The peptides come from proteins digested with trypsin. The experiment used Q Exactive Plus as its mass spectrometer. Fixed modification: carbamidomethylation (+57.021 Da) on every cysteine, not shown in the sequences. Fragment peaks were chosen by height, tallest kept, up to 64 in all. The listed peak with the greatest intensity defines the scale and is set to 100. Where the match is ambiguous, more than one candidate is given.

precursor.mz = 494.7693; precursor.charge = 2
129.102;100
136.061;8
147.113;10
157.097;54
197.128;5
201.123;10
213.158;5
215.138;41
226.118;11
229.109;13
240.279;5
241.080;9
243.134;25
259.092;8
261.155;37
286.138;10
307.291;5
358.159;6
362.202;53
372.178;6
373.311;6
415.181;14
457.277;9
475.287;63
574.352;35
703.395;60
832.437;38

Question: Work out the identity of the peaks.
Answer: y_1 = 147.11; y_2 = 261.16; y_3 = 362.20; y_4 = 475.29; y_5 = 574.35; y_6 = 703.40; y_7 = 832.44; b_1 = 157.10; b_2 = 286.14; b_3 = 415.18; y_4-H2O = 457.28; a_1 = 129.10; internal-LT-H2O = 197.13; internal-VL = 213.16; internal-LT = 215.14; internal-EE-H2O = 241.08; internal-EE = 259.09; internal-EEV = 358.16

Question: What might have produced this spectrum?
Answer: {"(carb)-LEEVLTNK": "90%"}